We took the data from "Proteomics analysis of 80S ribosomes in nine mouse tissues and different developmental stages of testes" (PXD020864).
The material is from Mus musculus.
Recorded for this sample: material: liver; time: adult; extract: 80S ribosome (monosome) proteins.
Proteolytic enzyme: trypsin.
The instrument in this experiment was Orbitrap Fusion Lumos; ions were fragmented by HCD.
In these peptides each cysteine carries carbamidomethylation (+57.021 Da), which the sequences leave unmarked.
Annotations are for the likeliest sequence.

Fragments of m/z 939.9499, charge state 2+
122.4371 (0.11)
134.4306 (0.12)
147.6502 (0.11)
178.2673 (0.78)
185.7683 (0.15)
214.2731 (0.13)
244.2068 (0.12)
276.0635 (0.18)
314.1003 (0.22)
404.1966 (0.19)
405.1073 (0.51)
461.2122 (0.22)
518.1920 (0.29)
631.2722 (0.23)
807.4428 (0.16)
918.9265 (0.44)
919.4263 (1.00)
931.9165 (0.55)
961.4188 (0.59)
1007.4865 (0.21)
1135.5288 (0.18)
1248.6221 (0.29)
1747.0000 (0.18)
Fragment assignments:
y8 1007.4865
y9 1135.5288
y10 1248.6221
b2 276.0635
b3 405.1073
b4 518.1920
b5 631.2722
Assignment: DCELLLQECIQQTTK, probability 0.90
Modified residues: only the fixed ones | Calculated mass: 1877.8863 Da | Precursor error: -0.6 ppm | Share of listed intensity explained: 27% | Organism: Mus musculus | Precursor neutral mass: 1877.885 Da | Residues whose order the peaks leave open: D1-C2, E8-K15